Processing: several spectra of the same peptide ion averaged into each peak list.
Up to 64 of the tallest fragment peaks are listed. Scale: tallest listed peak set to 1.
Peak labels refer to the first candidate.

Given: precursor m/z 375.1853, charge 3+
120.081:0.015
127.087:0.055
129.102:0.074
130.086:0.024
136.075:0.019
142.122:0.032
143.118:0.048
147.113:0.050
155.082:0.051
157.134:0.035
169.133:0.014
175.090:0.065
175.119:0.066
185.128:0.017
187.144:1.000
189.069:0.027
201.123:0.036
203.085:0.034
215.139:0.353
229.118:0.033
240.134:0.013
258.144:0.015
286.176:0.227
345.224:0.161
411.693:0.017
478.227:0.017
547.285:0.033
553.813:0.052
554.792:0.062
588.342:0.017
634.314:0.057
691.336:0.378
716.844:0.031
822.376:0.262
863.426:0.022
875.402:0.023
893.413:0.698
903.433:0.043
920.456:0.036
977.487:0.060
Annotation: 175.119 -> y1 +R, 345.224 -> y3 +GL, 547.285 -> y5 +SD, 634.314 -> y6 +S, 691.336 -> y7 +G, 215.139 -> b2 +TI, 286.176 -> b3 +A, 187.144 -> a2, 157.134 -> internal IA-CO, 185.128 -> internal IA
Interpretation: TIAM(+15.99)GSSDGLR (confident)
Calculated mass: 1122.5339 Da
Intensity explained: 54%
Cleavages seen: 7 of 10
From protein: ATP synthase subunit beta (atpD, P0ABB4)
Residues: 54-64
Organism: Escherichia coli
Order taken from the database: T1-I2, S7-D8, G9-L10

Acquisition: This sample is of Escherichia coli origin. Method used for fragmentation: HCD.